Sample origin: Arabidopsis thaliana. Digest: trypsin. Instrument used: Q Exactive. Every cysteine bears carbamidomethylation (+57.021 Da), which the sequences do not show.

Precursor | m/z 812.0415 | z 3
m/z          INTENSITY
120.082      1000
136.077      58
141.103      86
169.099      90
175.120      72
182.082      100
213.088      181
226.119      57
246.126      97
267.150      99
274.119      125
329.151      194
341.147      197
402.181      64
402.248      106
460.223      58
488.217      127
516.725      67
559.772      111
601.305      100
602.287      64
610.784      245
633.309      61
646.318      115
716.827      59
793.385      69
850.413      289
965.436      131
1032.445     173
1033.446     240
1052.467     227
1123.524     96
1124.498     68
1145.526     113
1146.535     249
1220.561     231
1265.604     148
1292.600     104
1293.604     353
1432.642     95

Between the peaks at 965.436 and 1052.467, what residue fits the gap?
The gap equals 87.031 and corresponds to serine (S), which has a residue mass of 87.032.

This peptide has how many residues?
21 amino acid residues.

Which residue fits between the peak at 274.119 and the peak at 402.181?
Gap: 128.062 | Match: glutamine (Q) | Residue mass: 128.059

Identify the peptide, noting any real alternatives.
1) SWQPQDFLPDPASDGFEDQVR: confident

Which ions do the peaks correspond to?
120.082 [immonium F]; 141.103 [internal PA-CO]; 169.099 [internal PA]; 175.120 [y1]; 213.088 [internal PD]; 226.119 [internal QP]; 246.126 [a2]; 274.119 [b2]; 341.147 [internal PQD]; 402.181 [b3]; 402.248 [y3]; 488.217 [internal PQDF]; 601.305 [internal PQDFL]; 610.784 [y11 2+]; 646.318 [y5]; 716.827 [y13 2+]; 793.385 [y6]; 850.413 [y7]; 965.436 [y8]; 1052.467 [y9]; 1220.561 [y11]; 1293.604 [b11-H2O]; 1432.642 [y13]

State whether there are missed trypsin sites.
The peptide contains none.